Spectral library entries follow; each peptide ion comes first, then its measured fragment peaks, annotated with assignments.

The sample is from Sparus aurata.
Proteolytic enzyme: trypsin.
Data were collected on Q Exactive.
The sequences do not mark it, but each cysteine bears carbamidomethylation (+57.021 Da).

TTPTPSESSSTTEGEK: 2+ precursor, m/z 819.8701
1) (116.342, 47)
2) (130.086, 119) <y1-NH3>
3) (144.332, 132)
4) (144.878, 43)
5) (147.113, 46) <y1>
6) (157.097, 90)
7) (171.113, 305) <TP-CO internal>
8) (175.108, 188) <a2>
9) (181.097, 85) <TP-H2O internal>
10) (185.042, 47)
11) (185.092, 117) <b2-H2O>
12) (196.452, 138)
13) (199.108, 514) <TP internal>
14) (203.102, 149) <b2>
15) (250.378, 50)
16) (257.983, 57)
17) (282.145, 66) <b3-H2O>
18) (282.893, 106)
19) (296.125, 56)
20) (333.177, 83) <y3>
21) (337.460, 49)
22) (339.515, 48)
23) (339.709, 46)
24) (342.488, 51)
25) (369.256, 48)
26) (383.192, 66) <b4-H2O>
27) (409.365, 51)
28) (442.023, 147)
29) (531.206, 53)
30) (545.582, 59)
31) (553.725, 53)
32) (589.984, 48)
33) (601.761, 65)
34) (619.773, 872) <y12++>
35) (653.710, 47)
36) (661.290, 55) <y13-H2O++>
37) (670.297, 155) <y13++>
38) (718.823, 233) <y14++>
39) (785.826, 131)
40) (788.852, 73)
41) (838.382, 88) <y8>
42) (925.414, 258) <y9>
43) (1054.456, 70) <y10>
44) (1141.487, 223) <y11>
45) (1191.680, 60)
46) (1238.540, 999) <y12>
47) (1436.638, 189) <y14>
Estimated probability: 99%

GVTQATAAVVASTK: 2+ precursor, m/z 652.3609
1) (92.612, 63)
2) (101.071, 226) <imm. Q>
3) (102.055, 109)
4) (104.053, 84)
5) (110.071, 370)
6) (119.081, 121)
7) (120.080, 73)
8) (129.065, 56)
9) (129.102, 999) <a2>
10) (130.086, 170) <y1-NH3>
11) (136.075, 216)
12) (141.101, 52)
13) (147.112, 330) <y1>
14) (155.081, 64)
15) (157.096, 236) <b2>
16) (169.096, 60)
17) (169.133, 77)
18) (175.118, 181)
19) (181.096, 55)
20) (183.112, 56) <VT-H2O internal>
21) (185.127, 55)
22) (186.086, 64)
23) (187.143, 140)
24) (195.076, 58)
25) (197.127, 92)
26) (201.122, 81) <VT internal>
27) (212.101, 89) <TQ-H2O internal>
28) (215.138, 139)
29) (226.117, 163) <ATA-H2O internal>
30) (230.112, 341) <TQ internal>
31) (240.133, 92) <b3-H2O>
32) (242.148, 82) <AAV internal>
33) (244.127, 108) <ATA internal>
34) (244.164, 63)
35) (248.159, 151) <y2>
36) (257.138, 53)
37) (257.159, 71)
38) (258.143, 128) <b3>
39) (275.170, 59)
40) (283.139, 53) <TQA-H2O internal>
41) (301.148, 78) <TQA internal>
42) (311.169, 63)
43) (316.130, 53)
44) (335.190, 92) <y3>
45) (406.227, 173) <y4>
46) (414.232, 54)
47) (443.744, 97)
48) (484.284, 87)
49) (505.295, 95) <y5>
50) (514.789, 81) <y11-H2O++>
51) (604.367, 91) <y6>
52) (620.826, 82)
53) (624.377, 138)
54) (643.858, 69)
55) (675.400, 130) <y7>
56) (720.365, 89)
57) (746.437, 168) <y8>
58) (835.390, 56)
59) (847.483, 308) <y9>
60) (876.438, 84)
61) (918.520, 330) <y10>
62) (932.445, 521)
63) (1029.549, 68) <y11-NH3>
64) (1060.538, 55)
Estimated probability: 90%

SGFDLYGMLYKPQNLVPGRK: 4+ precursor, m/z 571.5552
1) (159.090, 59)
2) (161.073, 55) <GM-CO internal>
3) (173.127, 53)
4) (175.118, 144)
5) (177.101, 89)
6) (183.111, 49)
7) (185.164, 60)
8) (187.106, 48)
9) (187.143, 45)
10) (189.067, 57) <GM internal>
11) (197.127, 73) <VP internal>
12) (199.179, 61)
13) (201.122, 224) <DL-CO internal>
14) (215.138, 51)
15) (218.148, 112)
16) (221.091, 46) <YG internal>
17) (226.117, 117) <PQ internal>
18) (229.117, 79) <DL internal>
19) (229.146, 75) <y4++>
20) (242.148, 77)
21) (247.106, 75)
22) (249.158, 120) <LY-CO internal>
23) (251.101, 46)
24) (263.100, 119) <FD internal>
25) (265.116, 64)
26) (277.152, 67) <LY internal>
27) (292.127, 64) <b3>
28) (292.164, 96) <YK internal>
29) (302.151, 69) <GML internal>
30) (311.180, 45) <PGR internal>
31) (320.121, 79) <GFD internal>
32) (329.191, 294)
33) (340.159, 68) <PQN internal>
34) (360.233, 52) <y3>
35) (381.209, 86)
36) (407.152, 130) <b4>
37) (416.258, 62)
38) (440.259, 70) <y4-NH3>
39) (457.285, 999) <y4>
40) (492.242, 76) <a5>
41) (504.797, 94) <y9++>
42) (510.255, 75)
43) (515.327, 50)
44) (520.237, 65) <b5>
45) (556.353, 105) <y5>
46) (568.844, 92) <y10++>
47) (586.363, 86)
48) (612.294, 47)
49) (623.336, 154)
50) (650.377, 90) <y11++>
51) (706.917, 89) <y12++>
52) (707.370, 84)
53) (744.396, 64)
54) (783.479, 46) <y7>
55) (786.398, 129)
56) (797.365, 47)
57) (800.947, 187) <y14++>
58) (820.456, 73)
59) (848.459, 49)
60) (855.380, 57)
61) (880.495, 60)
62) (882.482, 92) <y15++>
63) (932.459, 48)
64) (1008.588, 374) <y9>
Estimated probability: 99%